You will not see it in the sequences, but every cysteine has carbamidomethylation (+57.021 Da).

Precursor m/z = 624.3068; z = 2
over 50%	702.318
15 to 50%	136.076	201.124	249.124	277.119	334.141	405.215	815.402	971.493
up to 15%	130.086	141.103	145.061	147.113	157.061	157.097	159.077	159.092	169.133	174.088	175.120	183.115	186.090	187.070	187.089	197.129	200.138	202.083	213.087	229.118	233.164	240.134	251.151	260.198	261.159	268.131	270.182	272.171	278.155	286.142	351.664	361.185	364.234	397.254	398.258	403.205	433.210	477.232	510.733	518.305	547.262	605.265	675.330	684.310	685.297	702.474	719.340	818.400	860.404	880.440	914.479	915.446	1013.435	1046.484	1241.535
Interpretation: FEGVIPSDNNR
P(correct): 99%
Alternative assignments: none
Mods: none
Elemental formula: C53H82N16O19
Calculated mass: 1246.5942 Da
Error: +3.9 ppm
Share of listed intensity explained: 66%
Backbone bonds with an ion: 7 of 10
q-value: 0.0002
Neutral mass: 1246.599 Da
Order not shown by the fragments: F1-E2, S7-D8
Peak annotations: internal GV at 157.097 | internal EG-28 at 159.077 | y1 at 175.120 | internal EG at 187.070 | a2 at 249.124 | internal EGV-18 at 268.131 | internal GVI at 270.182 | b2 at 277.119 | internal EGV at 286.142 | b3 at 334.141 | y6^2 at 351.664 | y3 at 403.205 | a4 at 405.215 | b4 at 433.210 | y5 at 605.265 | y6-18 at 684.310 | y6-17 at 685.297 | y6 at 702.318 | y7 at 815.402 | y8 at 914.479 | y9 at 971.493
Probable second peptide in the scan: NSWGQQWGER, 2+, precursor 624.28. Ions: b2 at 202.083 | y3 at 361.185 | y4 at 547.262 | y7 at 860.404 | y8 at 1046.484

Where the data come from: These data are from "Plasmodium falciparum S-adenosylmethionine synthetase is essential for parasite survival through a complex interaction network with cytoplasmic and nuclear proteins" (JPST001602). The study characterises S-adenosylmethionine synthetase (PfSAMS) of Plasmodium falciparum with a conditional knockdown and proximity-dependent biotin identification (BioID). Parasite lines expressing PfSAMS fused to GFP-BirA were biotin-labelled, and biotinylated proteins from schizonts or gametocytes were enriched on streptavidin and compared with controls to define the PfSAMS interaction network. Sample conditions: organism: Plasmodium falciparum; strain: NF54; extract: streptavidin pull-down of biotinylated proteins; method: nanoLC-MS/MS Orbitrap Exploris 480 DDA positive mode. Cleavage enzyme: trypsin. Spectra were acquired by HCD fragmentation.